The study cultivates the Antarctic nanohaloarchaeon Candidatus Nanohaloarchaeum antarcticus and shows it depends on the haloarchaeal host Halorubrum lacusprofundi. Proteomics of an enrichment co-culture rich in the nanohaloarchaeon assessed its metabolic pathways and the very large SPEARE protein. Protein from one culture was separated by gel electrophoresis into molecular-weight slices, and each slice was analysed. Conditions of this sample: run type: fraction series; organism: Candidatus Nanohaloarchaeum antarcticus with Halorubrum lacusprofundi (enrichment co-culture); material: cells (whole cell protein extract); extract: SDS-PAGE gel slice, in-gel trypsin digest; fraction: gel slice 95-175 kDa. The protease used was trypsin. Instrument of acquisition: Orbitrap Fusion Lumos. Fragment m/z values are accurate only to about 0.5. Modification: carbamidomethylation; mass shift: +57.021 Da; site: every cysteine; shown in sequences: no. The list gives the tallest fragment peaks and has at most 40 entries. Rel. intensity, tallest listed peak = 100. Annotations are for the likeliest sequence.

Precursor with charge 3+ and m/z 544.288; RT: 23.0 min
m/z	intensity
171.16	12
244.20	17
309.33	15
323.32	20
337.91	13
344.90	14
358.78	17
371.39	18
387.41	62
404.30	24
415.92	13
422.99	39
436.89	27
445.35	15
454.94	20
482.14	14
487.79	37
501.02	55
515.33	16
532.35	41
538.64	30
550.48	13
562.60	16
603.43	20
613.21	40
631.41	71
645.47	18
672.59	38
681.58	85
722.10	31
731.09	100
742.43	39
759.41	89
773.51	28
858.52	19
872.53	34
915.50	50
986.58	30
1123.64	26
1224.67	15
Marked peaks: y13^2 at 731.09, y6 at 759.41, y12^2 at 681.58, y5 at 631.41, b8^2 at 387.41, b10^2 at 501.02, y8 at 915.50, y4 at 532.35, y11^2 at 613.21, y6-NH3 or b14^2 at 742.43, y12-H2O^2 at 672.59, y13^3 at 487.79, b9 at 872.53, y13-H2O^2 at 722.10, prec-H2O^3 at 538.64, y9 at 986.58, b8 at 773.51, b9^2 at 436.89, y10 at 1123.64, y3 at 404.30, b6^2 at 323.32, y12^3 at 454.94, y7 at 858.52, b6 at 645.47, y2 at 244.20, b7^2 at 358.78, y4-NH3 at 515.33, y10^2 at 562.60, y11 at 1224.67, b11^2 at 550.48, b2 at 171.16
Best match: GIVHTHAGVQVQCPK (99%)
PTMs: only the fixed ones
Chemical formula: C70H115N23O20S
Intensity explained: 87%
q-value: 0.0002
Order taken from the database: G1-I2, P14-K15